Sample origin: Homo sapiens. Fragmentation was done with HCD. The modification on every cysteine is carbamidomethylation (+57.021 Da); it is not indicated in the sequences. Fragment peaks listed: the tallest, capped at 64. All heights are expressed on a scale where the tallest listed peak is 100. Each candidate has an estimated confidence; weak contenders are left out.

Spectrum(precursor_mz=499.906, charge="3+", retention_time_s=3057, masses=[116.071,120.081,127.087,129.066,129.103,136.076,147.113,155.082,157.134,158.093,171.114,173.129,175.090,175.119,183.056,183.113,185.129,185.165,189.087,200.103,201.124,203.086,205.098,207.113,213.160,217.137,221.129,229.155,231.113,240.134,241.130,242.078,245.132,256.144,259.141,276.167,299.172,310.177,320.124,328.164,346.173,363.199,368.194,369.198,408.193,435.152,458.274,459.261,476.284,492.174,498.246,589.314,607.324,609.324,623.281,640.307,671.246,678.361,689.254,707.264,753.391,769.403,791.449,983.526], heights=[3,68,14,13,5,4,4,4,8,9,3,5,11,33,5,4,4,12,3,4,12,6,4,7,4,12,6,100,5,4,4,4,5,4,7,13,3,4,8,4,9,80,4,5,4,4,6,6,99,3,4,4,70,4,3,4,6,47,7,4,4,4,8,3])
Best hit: GAFGDDGSLAMLSTR (99%)
Share of listed intensity explained: 69%
Bond coverage: 8 of 14
Organism: Homo sapiens
Matched peaks: y_1 175.119 | y_2 276.167 | y_3 363.199 | y_4 476.284 | y_5 607.324 | y_6 678.361 | y_7 791.449 | b_2 129.066 | b_8 707.264 | y_1-NH3 158.093 | y_2-NH3 259.141 | y_3-NH3 346.173 | y_4-H2O 458.274 | y_4-NH3 459.261 | y_5-H2O 589.314 | b_8-H2O 689.254 | int LA-CO 157.134 | int SL-CO 173.129 | int AM-CO 175.090 | int SL-H2O 183.113 | int LA 185.129 | int ST 189.087 | int SL 201.124 | int AM 203.086 | int FG 205.098 | int ML-CO 217.137 | int ML 245.132 | int FGD 320.124 | int FGDD 435.152 | F immonium 120.081